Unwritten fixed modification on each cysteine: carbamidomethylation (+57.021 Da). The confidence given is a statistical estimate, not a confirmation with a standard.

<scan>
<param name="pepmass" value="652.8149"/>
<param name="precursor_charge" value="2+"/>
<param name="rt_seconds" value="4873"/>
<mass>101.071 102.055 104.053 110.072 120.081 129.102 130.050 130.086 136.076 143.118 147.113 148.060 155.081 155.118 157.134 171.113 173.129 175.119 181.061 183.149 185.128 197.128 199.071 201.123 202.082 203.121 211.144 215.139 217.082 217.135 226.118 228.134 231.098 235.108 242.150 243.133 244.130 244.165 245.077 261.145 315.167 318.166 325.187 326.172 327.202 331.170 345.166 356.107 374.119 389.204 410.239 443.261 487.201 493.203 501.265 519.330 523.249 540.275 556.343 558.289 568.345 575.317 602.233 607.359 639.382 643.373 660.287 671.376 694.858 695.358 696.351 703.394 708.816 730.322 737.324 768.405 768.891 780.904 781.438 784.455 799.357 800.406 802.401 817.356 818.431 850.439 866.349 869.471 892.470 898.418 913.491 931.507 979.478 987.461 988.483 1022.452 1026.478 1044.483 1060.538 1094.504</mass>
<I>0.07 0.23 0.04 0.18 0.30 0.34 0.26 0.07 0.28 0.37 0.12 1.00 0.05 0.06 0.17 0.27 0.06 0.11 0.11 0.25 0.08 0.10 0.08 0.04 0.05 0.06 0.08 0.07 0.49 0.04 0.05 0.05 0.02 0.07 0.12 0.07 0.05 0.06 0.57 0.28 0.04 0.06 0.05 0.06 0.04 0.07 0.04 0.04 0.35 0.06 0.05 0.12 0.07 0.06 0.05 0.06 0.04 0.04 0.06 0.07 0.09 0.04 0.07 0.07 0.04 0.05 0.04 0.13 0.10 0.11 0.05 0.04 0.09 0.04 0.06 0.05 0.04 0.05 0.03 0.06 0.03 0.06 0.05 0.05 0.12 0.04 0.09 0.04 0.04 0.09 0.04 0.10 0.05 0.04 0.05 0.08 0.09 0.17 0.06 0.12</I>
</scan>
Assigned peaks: y1 +E (148.060) | y2 +L (261.145) | y3 +G (318.166) | y4 +A (389.204) | y7 +KSV (703.394) | y8 +D (818.431) | y9 +L (931.507) | b2 +DE (245.077) | b3 +E (374.119) | b4 +L (487.201) | b5 +D (602.233) | b6 +K (730.322) | b7 +S (817.356) | b9 +VA (987.461) | b10 +G (1044.483) | y1-H2O (130.050) | y2-H2O (243.133) | y8-H2O (800.406) | y9-H2O (913.491) | b3-H2O (356.107) | b8-H2O (898.418) | b10-H2O (1026.478) | a2 (217.082) | internal-VAG (228.134) | internal-AGL (242.150) | internal-SVAG (315.167) | imm E (102.055)
Proposed sequence: DEELDKSVAGLE
Probability: 0.99
Precursor error: +0.7 ppm
Bonds covered: 10 of 11
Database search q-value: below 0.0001
Source protein: Uncharacterized protein (NEMVEDRAFT_v1g248130, A7SYQ0)
Position in protein: 171-182
Species: Nematostella vectensis
Neutral mass: 1303.615 Da

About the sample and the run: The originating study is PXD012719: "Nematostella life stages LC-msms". The sample under study is from Nematostella vectensis. Cleaved with trypsin. Spectra from Q Exactive, fragmentation method HCD.